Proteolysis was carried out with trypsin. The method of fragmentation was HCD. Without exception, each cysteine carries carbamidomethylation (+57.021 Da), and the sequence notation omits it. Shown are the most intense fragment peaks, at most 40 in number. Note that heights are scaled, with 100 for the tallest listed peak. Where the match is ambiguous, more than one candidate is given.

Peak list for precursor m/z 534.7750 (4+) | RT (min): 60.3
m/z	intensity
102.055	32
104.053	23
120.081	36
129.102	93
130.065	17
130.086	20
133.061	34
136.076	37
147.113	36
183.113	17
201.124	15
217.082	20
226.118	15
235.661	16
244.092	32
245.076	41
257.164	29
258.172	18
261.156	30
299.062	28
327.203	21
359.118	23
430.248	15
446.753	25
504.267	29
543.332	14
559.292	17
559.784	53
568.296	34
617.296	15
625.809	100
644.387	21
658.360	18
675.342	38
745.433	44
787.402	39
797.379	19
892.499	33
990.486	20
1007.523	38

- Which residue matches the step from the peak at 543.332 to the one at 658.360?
  A residue mass of 115.027, that of aspartate (D), matches the observed gap of 115.028.

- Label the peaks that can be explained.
  147.113 -> y(1) +K, 261.156 -> y(2) +N, 644.387 -> y(5) +NRI, 745.433 -> y(6) +T, 892.499 -> y(7) +F, 446.753 -> y(7)²⁺, 1007.523 -> y(8) +D, 504.267 -> y(8)²⁺, 568.296 -> y(9)²⁺ +Q, 625.809 -> y(10)²⁺ +N(+0.98), 675.342 -> y(11)²⁺ +V, 797.379 -> y(13)²⁺ +DE, 430.248 -> b(4), 543.332 -> b(5) +I, 658.360 -> b(6) +D, 787.402 -> b(7) +E, 129.102 -> y(1)-H2O, 130.086 -> y(1)-NH3, 257.164 -> y(4)-NH3²⁺, 559.292 -> y(9)-H2O²⁺, 559.784 -> y(9)-NH3²⁺, 617.296 -> y(10)-NH3²⁺, 217.082 -> internal DE-CO, 244.092 -> internal N(+0.98)Q, 245.076 -> internal DE, 359.118 -> internal N(+0.98)QD, 102.055 -> E immonium, 104.053 -> M immonium, 120.081 -> F immonium

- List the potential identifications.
  MKGLIDEVN(+0.98)QDFTNRINK - high

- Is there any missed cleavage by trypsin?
  No cut occurred after K2 and R15, so the count is 2.

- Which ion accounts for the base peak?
  The peak at m/z 625.809 is assigned to y(10)²⁺, which represents the last 10 residues (NQDFTNRINK), charge 2+.

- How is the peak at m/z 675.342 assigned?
  At m/z 675.342 the ion is y(11)²⁺, which denotes the last 11 residues (VNQDFTNRINK), charge 2+.

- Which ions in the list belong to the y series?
  y1, y2, y5, y6, y7, y8, y9, y10, y11 and y13.